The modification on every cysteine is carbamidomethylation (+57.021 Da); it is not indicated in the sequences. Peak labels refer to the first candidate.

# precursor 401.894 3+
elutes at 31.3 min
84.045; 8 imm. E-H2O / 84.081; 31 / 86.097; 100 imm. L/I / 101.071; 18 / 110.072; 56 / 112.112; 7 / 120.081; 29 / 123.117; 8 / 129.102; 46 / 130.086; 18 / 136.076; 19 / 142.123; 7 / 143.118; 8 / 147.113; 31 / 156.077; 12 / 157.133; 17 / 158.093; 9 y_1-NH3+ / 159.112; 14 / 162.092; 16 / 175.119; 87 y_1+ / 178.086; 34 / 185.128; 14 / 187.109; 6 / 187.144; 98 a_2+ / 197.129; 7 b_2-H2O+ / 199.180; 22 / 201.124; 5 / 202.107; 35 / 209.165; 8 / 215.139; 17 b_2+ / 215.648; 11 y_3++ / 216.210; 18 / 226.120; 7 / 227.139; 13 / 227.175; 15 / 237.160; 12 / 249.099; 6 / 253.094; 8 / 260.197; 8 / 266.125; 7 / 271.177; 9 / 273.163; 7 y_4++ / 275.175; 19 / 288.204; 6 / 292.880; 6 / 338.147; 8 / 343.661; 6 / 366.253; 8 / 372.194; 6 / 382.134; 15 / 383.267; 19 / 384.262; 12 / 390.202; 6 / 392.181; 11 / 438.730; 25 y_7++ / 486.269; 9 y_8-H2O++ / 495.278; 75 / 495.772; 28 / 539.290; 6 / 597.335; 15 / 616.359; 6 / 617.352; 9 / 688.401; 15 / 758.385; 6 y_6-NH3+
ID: TILTTEDRVR (high)
Elemental formula: C50H90N16O18 | Calculated mass: 1202.6619 Da | Protein: Flavin-containing monooxygenase 5 (Fmo5, P97872) | Organism: Mus musculus | Neutral mass: 1202.660 Da | Residues whose order the peaks leave open: T1-I2, T4-E6, R8-V9

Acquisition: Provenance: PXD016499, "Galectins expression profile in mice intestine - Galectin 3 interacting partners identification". Sample origin: Mus musculus. Sample conditions: strain: C57BL/6; material: jejunum enterocytes. The protease here was trypsin. Fragmentation was carried out by HCD.